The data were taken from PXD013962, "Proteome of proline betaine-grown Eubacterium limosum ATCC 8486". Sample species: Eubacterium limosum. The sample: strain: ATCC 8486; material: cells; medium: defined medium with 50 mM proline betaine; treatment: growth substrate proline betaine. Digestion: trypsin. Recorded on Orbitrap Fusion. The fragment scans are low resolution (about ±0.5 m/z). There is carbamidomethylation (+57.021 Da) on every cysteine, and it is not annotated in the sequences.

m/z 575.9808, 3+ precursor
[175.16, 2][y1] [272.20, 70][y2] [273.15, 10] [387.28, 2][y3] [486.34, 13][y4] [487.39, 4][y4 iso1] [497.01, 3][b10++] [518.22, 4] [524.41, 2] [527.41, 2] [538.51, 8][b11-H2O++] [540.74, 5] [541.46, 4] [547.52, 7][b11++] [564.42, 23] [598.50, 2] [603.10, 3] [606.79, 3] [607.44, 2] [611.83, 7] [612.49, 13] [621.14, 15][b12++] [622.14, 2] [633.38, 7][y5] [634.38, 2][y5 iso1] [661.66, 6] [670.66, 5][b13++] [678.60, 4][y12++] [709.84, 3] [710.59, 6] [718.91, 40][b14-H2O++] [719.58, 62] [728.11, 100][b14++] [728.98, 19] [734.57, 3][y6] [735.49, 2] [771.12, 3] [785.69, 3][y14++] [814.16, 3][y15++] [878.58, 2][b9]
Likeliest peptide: VGTITHVGLNTFVDPR 99%
Modifications: none
Formula: C77H124N22O23
Calculated mass: 1724.9210 Da
Precursor mass error: -0.2 ppm
Intensity explained: 62%
Cleavages seen: 10 of 15
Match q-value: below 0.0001
Neutral mass: 1724.921 Da